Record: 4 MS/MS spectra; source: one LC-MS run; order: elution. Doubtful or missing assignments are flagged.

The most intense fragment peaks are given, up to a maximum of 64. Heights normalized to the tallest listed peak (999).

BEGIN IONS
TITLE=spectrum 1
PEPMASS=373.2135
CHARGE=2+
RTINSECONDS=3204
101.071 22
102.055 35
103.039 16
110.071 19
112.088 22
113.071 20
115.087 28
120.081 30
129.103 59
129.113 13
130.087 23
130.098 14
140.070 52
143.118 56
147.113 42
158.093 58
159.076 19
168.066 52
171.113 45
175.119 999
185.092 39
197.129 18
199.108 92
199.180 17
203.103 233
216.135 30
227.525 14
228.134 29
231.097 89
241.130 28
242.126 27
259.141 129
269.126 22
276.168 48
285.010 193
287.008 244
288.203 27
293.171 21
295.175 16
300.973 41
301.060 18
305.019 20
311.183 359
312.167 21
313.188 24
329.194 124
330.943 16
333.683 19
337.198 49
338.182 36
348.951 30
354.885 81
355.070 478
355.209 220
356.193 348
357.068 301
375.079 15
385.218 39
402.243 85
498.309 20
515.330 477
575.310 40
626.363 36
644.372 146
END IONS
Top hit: not identified

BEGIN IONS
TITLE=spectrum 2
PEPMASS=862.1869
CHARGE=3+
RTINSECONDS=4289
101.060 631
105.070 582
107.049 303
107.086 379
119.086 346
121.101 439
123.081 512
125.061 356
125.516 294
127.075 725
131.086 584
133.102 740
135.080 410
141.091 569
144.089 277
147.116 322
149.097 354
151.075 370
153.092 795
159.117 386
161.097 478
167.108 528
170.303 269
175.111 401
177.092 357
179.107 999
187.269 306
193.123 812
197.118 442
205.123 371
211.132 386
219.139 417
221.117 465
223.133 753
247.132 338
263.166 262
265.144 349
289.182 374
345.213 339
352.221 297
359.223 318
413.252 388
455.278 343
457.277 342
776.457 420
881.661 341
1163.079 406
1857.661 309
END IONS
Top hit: not identified

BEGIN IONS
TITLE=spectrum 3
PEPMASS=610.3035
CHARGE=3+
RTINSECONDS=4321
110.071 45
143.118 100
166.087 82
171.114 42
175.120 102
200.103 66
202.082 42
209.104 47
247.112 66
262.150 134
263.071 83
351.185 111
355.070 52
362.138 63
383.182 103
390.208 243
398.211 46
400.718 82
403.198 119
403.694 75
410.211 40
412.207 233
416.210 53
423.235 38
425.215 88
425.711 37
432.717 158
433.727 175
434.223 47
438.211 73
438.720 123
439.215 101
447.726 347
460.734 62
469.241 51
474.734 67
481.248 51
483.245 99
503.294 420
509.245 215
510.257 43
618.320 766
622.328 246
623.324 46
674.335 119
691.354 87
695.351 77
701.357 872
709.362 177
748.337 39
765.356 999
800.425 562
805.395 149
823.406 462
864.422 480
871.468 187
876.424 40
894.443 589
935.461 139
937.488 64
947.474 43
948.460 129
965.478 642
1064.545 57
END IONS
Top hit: no confident match

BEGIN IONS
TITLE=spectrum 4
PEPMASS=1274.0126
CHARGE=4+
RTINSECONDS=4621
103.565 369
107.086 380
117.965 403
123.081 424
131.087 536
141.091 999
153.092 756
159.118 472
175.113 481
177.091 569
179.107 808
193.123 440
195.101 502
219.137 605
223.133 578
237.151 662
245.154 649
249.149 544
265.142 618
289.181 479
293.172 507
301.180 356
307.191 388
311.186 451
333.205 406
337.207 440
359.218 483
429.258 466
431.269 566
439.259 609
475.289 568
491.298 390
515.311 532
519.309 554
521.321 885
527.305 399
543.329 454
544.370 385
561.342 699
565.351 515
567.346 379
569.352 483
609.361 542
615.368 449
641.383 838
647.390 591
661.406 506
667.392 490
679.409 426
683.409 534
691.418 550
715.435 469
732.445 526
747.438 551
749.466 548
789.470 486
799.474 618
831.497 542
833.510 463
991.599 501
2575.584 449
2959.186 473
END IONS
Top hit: unidentified

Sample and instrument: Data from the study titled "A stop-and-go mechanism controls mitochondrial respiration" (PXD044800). Source species: Saccharomyces cerevisiae. Sample details: material: mitochondria. Digestion enzyme: trypsin. MS/MS acquired on Orbitrap Exploris 480.